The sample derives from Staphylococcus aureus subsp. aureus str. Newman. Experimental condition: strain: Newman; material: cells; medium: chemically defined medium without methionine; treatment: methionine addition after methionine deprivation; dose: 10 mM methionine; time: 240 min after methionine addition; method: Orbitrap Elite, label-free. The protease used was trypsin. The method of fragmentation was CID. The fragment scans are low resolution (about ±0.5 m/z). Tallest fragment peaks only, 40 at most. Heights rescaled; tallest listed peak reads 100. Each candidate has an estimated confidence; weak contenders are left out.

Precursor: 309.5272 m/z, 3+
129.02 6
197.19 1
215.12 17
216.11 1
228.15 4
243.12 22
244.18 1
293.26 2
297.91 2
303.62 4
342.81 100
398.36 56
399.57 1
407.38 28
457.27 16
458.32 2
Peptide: LEVKPNVK
Assignment confidence: 0.99
Modifications: none
Calculated monoisotopic mass: 925.5597 Da
Precursor error: +0.1 ppm
Explained intensity: 97%
Backbone bonds with an ion: 4 of 7
From protein: NADP-dependent malic enzyme, malate dehydrogenase (maeB, A0A0H3K8Z1)
Labelled peaks:
129.02 6 y(1)-H2O
197.19 1 ?
215.12 17 a(2)
216.11 1 ?
228.15 4 y(2)-H2O
243.12 22 b(2)
244.18 1 ?
293.26 2 y(5)²⁺
297.91 2 ?
303.62 4 precursor-H2O³⁺
342.81 100 y(6)²⁺
398.36 56 y(7)-H2O²⁺
399.57 1 ?
407.38 28 y(7)²⁺
457.27 16 y(4)
458.32 2 y(4) iso1